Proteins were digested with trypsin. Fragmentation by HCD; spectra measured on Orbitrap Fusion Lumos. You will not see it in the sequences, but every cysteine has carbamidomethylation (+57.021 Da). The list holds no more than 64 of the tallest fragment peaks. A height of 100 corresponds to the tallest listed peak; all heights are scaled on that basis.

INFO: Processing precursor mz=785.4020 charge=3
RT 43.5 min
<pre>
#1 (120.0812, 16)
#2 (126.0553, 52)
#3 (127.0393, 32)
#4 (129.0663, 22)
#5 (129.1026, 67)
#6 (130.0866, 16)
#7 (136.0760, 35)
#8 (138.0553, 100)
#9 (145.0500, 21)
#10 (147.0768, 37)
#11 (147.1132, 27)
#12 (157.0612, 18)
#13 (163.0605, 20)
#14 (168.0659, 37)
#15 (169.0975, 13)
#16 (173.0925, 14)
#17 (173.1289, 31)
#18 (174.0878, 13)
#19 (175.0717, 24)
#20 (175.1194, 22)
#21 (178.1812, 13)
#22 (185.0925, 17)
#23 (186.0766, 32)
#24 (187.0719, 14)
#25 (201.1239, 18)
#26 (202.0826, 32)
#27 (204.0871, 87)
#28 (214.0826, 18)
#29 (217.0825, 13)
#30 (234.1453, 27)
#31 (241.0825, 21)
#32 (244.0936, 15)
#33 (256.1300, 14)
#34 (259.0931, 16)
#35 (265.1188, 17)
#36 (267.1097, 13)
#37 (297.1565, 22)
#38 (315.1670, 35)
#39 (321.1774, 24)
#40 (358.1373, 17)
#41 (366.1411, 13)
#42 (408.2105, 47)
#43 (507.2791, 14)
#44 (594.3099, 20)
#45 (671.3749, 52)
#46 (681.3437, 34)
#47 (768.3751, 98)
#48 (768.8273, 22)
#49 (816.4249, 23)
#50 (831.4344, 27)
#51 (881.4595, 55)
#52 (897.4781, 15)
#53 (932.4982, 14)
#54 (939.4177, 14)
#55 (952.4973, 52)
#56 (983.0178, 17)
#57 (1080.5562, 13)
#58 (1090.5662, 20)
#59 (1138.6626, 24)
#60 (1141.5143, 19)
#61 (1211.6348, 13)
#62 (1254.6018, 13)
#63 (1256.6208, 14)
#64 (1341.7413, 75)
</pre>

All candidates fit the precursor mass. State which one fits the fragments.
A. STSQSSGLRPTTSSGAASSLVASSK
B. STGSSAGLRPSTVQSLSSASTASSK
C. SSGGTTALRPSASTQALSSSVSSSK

Select C (SSGGTTALRPSASTQALSSSVSSSK). Matched fragment ions of the b and y series: 4 for A, 4 for B and 16 for C.

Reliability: very strong, 99%
Annotation: [(129.10, "y1-H2O"), (130.09, "y1-NH3"), (147.08, "a2"), (147.11, "y1"), (157.06, "b2-H2O"), (175.07, "b2"), (202.08, "internal SGG"), (214.08, "b3-H2O"), (234.15, "y2"), (256.13, "internal PSA"), (321.18, "y3"), (408.21, "y4"), (507.28, "y5"), (594.31, "y6"), (681.34, "y7"), (768.38, "y8"), (831.43, "b9"), (881.46, "y9"), (932.50, "y19++"), (952.50, "y10"), (983.02, "y20++"), (1080.56, "y11"), (1090.57, "y23++"), (1256.62, "b14-H2O")]